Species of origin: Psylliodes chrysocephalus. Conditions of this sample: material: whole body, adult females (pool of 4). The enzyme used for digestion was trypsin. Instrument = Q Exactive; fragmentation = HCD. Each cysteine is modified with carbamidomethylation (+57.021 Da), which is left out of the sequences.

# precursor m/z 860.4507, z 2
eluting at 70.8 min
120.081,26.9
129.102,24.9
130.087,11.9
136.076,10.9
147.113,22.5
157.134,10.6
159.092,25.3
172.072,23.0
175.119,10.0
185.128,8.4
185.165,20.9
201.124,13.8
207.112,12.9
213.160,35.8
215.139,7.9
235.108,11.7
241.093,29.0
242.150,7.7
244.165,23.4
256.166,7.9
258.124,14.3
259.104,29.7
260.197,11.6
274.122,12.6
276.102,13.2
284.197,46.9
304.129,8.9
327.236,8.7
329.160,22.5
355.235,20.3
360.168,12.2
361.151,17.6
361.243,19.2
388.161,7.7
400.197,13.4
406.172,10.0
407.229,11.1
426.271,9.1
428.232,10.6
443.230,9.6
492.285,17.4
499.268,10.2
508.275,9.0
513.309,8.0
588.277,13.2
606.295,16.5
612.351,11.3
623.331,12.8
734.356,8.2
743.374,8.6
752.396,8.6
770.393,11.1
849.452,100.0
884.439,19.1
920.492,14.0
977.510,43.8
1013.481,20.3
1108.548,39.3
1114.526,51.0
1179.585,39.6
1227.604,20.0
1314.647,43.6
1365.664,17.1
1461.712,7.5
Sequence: VLAAWAMGAPPFTYPK (99%)
Backbone bonds with an ion: 13 of 15 | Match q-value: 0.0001 | Protein match: DOMON domain-containing protein (PSYICH_LOCUS10086, A0A9P0D3Q2) | Taxon: Psylliodes chrysocephalus
Labelled peaks: 849.452 = y7; 284.197 = b3; 977.510 = y9; 1179.585 = y11; 1108.548 = y10; 213.160 = b2; 120.081 = immonium F; 159.092 = immonium W; 129.102 = y1-H2O; 244.165 = y2; 329.160 = AAW internal; 147.113 = y1; 185.165 = a2; 355.235 = b4; 1365.664 = y12; 606.295 = PPFTY internal; 258.124 = AW internal; 920.492 = y8; 400.197 = AAWA internal; 130.087 = y1-NH3; 612.351 = b6; 407.229 = y3; 136.076 = immonium Y; 157.134 = LA-CO internal; 443.230 = PPFT internal; 508.275 = y4; 327.236 = a4; 752.396 = y6; 185.128 = LA internal; 256.166 = LAA internal